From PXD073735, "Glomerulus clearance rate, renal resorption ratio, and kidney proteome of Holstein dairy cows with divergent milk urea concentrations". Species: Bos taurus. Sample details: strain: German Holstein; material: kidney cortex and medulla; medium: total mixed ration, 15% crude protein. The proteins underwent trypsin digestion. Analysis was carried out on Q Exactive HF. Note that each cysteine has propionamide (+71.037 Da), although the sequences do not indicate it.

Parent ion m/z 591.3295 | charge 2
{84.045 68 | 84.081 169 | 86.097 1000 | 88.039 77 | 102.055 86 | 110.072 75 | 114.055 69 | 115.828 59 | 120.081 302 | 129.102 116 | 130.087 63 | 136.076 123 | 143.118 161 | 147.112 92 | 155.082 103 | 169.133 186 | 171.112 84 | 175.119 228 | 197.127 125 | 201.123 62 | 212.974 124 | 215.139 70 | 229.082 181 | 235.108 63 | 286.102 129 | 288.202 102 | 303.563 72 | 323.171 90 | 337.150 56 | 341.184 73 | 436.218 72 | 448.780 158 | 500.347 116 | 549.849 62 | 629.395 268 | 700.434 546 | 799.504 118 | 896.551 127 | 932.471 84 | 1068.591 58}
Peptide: [Acetyl]-ADGPVAEVLLR
Estimated confidence: near certain, 99%
PTMs: acetylation on the N-terminus | Calculated monoisotopic mass: 1180.6452 Da | Error: -0.6 ppm | From protein: Phenylalanine--tRNA ligase alpha subunit (FARSA, A7MBD4) | Protein's organism: Bos taurus | Order not shown by the fragments: V8-L9
Peak assignments: 175.119 y1 +R | 288.202 y2 +L | 500.347 y4 +VL | 629.395 y5 +E | 700.434 y6 +A | 799.504 y7 +V | 896.551 y8 +P | 448.780 y8 2+ | 1068.591 y10 +DG | 114.055 b1 +[Acetyl]-A | 229.082 b2 +D | 286.102 b3 +G | 143.118 internal-VA-CO | 155.082 internal-GP | 169.133 internal-PV-CO | 171.112 internal-VA | 197.127 internal-PV | 84.045 immonium E-H2O | 86.097 immonium L/I | 88.039 immonium D | 102.055 immonium E